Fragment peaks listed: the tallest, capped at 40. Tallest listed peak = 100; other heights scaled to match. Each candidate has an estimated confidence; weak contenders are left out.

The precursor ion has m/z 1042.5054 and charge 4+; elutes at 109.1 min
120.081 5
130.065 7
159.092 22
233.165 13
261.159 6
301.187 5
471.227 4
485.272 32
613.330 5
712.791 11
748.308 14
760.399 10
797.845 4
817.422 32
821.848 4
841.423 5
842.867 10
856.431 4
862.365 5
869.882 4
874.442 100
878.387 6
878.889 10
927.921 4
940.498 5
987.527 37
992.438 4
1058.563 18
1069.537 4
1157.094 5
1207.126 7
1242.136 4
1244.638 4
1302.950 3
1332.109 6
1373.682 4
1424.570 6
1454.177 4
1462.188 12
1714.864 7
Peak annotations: none made
Best candidate: unidentified
Observed mass: 4165.992 Da

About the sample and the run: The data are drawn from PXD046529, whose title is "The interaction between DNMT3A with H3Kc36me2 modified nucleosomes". Material from Homo sapiens was analysed. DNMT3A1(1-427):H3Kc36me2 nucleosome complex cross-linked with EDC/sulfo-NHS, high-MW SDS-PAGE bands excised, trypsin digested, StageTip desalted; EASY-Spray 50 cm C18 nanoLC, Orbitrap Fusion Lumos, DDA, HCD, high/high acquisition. Sample details: material: recombinant DNMT3A1 (1-427) in complex with H3Kc36me2 nucleosomes; treatment: EDC/sulfo-NHS cross-linking; extract: gel bands above DNMT3A1 1-427, tryptic digest. enzyme=trypsin. The mass spectrometer used for acquisition was Orbitrap Fusion Lumos.